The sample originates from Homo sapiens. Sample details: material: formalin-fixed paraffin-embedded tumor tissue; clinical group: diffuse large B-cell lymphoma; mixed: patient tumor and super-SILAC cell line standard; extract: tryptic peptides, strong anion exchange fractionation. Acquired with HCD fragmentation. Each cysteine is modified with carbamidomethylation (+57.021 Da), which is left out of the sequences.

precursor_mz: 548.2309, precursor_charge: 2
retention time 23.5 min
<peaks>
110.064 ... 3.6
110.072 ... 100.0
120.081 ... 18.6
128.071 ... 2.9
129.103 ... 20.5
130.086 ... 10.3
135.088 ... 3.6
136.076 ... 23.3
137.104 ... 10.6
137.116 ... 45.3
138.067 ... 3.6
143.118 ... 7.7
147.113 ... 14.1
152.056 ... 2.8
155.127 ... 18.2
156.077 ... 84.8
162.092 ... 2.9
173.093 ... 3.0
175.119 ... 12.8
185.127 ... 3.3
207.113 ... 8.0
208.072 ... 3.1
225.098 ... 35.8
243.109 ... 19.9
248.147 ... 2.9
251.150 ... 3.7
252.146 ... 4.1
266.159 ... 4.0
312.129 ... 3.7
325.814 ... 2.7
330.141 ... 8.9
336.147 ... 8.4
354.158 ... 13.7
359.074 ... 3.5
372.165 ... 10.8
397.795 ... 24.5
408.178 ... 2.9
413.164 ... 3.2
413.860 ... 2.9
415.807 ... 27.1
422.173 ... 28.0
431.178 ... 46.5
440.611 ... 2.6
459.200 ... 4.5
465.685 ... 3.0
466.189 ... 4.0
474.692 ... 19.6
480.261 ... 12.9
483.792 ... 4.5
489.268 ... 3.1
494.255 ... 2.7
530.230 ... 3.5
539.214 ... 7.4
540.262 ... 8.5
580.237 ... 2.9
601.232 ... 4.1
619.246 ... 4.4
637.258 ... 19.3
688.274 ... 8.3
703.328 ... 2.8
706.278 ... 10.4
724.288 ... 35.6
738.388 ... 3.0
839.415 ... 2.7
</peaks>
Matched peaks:
m/z 110.072: immonium H
m/z 156.077: y1
m/z 431.178: y8²⁺
m/z 225.098: y2-H2O
m/z 724.288: y7
m/z 422.173: y8-H2O²⁺
m/z 136.076: immonium Y
m/z 243.109: y2
m/z 474.692: y9²⁺
m/z 637.258: y6
m/z 120.081: immonium F
m/z 354.158: b3-H2O
m/z 372.165: b3
m/z 706.278: y7-H2O
m/z 330.141: y3
m/z 207.113: a2
m/z 459.200: b4
m/z 619.246: y6-H2O
m/z 312.129: y3-H2O
m/z 138.067: y1-H2O
m/z 465.685: y9-H2O²⁺
m/z 580.237: y5
Interpretation: FSHSGSYSSH, probability 99%
Modified residues: none; Elemental formula: C47H62N14O17; Precursor mass error: +5.0 ppm; Bonds covered: 8 of 9